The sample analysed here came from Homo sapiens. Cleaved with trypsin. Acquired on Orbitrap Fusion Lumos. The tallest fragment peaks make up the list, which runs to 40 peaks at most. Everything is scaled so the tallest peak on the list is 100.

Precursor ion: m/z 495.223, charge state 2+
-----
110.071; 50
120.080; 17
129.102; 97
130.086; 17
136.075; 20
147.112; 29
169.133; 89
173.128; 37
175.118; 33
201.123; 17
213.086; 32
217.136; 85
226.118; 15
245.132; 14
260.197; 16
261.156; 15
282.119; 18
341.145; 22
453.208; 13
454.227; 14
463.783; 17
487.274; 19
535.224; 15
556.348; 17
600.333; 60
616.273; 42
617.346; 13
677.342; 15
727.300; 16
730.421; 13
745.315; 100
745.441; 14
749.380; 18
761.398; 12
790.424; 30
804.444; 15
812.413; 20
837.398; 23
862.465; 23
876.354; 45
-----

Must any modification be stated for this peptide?
No.

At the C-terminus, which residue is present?
It is arginine (R).

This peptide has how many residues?
It contains 7 residues.

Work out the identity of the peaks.
175.118 y1 | 453.208 y3 | 616.273 y4 | 745.315 y5 | 876.354 y6 | 245.132 b2 | 727.300 y5-H2O | 217.136 a2 | 136.075 Y immonium

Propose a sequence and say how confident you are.
* LMEYYDR [firm]

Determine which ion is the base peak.
Ion: y5. m/z: 745.315. Corresponds to the last 5 residues (EYYDR), charge 1+.